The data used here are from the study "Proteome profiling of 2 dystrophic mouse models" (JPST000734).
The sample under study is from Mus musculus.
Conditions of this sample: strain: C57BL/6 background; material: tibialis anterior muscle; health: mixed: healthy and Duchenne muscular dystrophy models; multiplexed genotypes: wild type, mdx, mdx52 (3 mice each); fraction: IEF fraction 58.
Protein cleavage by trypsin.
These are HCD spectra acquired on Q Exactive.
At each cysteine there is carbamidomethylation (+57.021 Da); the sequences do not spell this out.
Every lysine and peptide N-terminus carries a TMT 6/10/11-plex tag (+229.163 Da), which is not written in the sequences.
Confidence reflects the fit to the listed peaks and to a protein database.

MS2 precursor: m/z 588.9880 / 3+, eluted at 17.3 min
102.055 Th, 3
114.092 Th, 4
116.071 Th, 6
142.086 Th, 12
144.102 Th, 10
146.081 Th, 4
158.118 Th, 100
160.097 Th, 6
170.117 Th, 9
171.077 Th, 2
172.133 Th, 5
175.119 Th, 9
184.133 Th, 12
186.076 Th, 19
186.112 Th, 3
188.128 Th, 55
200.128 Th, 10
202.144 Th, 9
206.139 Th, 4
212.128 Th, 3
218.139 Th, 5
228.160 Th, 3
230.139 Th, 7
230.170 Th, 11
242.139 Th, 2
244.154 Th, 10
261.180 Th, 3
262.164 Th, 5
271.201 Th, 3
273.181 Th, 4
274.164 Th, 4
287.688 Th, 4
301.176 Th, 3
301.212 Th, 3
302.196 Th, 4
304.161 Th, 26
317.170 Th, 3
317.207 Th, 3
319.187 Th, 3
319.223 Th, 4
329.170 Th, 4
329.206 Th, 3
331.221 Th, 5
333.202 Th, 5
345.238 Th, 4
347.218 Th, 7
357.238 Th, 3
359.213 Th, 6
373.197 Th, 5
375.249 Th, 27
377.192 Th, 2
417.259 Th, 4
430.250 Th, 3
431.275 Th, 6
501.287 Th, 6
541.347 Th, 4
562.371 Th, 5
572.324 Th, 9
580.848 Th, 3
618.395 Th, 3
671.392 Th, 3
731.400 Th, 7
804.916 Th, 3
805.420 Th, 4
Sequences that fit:
  EAAAVGSSSKDER (high)
Modifications: only the fixed ones; Monoisotopic mass: 1763.9419 Da; Backbone bonds with an ion: 7 of 12; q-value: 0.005; Protein's organism: Mus musculus; Order not fixed by the main ion series: G6-D11
Peak annotations:
| m/z | ion |
|---|---|
| 175.12 | y1+ |
| 304.16 | y2+ |
| 359.21 | b1+ |
| 430.25 | b2+ |
| 501.29 | b3+ |
| 572.32 | b4+ |
| 671.39 | b5+ |
| 731.40 | b11++ |
| 331.22 | a1+ |
| 102.06 | immonium E |
| 230.17 | cleaved tag |